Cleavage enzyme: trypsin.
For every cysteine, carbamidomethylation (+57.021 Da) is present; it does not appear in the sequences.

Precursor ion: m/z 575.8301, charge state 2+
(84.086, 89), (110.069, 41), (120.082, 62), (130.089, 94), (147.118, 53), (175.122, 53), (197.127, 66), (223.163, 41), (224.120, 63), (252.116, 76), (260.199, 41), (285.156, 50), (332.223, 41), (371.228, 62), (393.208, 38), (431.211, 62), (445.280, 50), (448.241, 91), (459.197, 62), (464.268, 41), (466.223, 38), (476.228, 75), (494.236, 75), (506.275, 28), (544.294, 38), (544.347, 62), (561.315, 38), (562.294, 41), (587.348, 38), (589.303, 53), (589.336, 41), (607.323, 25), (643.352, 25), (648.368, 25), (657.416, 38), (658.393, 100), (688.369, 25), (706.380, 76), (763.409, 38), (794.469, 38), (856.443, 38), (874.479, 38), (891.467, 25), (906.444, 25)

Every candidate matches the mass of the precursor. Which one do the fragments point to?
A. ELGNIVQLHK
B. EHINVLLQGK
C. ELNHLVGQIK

ELNHLVGQIK (C). Matched b and y fragment ions: 0 for A, 3 for B and 8 for C.

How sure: 0.99
Annotation: imm(H) = 110.069, y1-NH3+ = 130.089, y2+ = 260.199, internal VGQ = 285.156, y3-NH3+ = 371.228, y4+ = 445.280, b4-H2O+ = 476.228, b4+ = 494.236, y5+ = 544.347, b5-H2O+ = 589.303, b5+ = 607.323, b6-H2O+ = 688.369, b6+ = 706.380, b7+ = 763.409, b8+ = 891.467